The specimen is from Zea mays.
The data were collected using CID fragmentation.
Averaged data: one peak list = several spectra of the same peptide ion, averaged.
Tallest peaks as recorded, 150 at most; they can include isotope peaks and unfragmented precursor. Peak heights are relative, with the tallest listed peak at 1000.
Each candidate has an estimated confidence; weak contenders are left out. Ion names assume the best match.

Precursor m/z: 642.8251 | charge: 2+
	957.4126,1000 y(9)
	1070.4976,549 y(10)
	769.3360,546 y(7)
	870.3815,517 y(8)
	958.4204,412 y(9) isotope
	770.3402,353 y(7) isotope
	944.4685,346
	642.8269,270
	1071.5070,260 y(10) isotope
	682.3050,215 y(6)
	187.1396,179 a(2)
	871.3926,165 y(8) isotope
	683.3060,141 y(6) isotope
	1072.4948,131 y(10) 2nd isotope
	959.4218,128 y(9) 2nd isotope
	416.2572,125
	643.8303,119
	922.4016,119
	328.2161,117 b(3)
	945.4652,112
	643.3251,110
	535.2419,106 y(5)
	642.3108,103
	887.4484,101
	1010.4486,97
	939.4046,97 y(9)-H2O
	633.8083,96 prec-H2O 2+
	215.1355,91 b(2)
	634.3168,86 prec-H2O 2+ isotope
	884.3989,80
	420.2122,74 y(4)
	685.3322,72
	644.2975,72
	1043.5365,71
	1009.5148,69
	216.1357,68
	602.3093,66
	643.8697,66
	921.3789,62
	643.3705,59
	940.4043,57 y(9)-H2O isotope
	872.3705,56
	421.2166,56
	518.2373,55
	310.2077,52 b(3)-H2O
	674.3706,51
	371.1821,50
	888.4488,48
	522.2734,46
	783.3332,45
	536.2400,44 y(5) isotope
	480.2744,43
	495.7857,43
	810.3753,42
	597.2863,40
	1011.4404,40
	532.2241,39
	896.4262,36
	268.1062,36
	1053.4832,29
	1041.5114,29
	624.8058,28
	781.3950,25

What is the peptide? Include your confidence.
1) TLLSTSFDSSAR (prob. 0.99)

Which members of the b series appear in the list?
b2 and b3.

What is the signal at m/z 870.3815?
m/z: 870.3815 | Ion: y(8) | Description: the last 8 residues (TSFDSSAR), charge 1+